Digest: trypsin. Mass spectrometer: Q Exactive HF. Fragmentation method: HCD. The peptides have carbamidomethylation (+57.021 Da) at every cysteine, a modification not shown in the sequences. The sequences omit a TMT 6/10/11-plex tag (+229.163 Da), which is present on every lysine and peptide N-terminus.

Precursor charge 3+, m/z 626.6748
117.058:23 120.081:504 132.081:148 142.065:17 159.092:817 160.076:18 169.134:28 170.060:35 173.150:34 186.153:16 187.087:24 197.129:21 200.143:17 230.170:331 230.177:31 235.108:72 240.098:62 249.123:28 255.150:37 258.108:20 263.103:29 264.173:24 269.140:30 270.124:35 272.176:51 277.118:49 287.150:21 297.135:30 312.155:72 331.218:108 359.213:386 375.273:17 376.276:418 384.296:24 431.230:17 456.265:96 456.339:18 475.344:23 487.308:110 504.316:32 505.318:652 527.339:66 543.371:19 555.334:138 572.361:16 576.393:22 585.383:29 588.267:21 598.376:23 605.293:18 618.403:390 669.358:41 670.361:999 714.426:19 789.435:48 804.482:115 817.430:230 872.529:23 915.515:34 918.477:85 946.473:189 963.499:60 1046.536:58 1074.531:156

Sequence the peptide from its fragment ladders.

A precursor at m/z 626.6748 with charge 3+ means a neutral mass of 1877.003 Da.

y series, read from the C-terminus, beginning at water plus a proton (19.018):
y1 376.276: +357.258 = K(+229.16)
y2 505.318: +129.042 = E
y3 618.403: +113.085 = L/I
y4 804.482: +186.079 = W
Last y ion to MH+: 1073.53 = a gap that this step does not resolve

b ions in order from the N-terminus, measured from a proton (1.007):
b1 359.213: +358.206 = E with the terminal +229.16
b2 456.265: +97.052 = P
b3 555.334: +99.069 = V
b4 670.361: +115.027 = D
b5 817.430: +147.069 = F
b6 946.473: +129.043 = E
b7 1074.531: +128.058 = Q

EPVDFEQWIEK, calculated mass 1876.998 Da, is the peptide that was matched. Telling L from I takes more than these masses.

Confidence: very high
Interpreted peaks:
376.276	y1 +K
505.318	y2 +E
618.403	y3 +I
804.482	y4 +W
359.213	b1 +E
456.265	b2 +P
555.334	b3 +V
670.361	b4 +D
817.430	b5 +F
946.473	b6 +E
1074.531	b7 +Q
487.308	y2-H2O
915.515	y5-NH3
331.218	a1
527.339	a3
789.435	a5
918.477	a6
1046.536	a7
169.134	int PV-CO
197.129	int PV
235.108	int DF-CO
240.098	int EQ-H2O
249.123	int FE-CO
258.108	int EQ
263.103	int DF
277.118	int FE
312.155	int PVD
588.267	int PVDFE
120.081	imm F
159.092	imm W
230.170	whole tag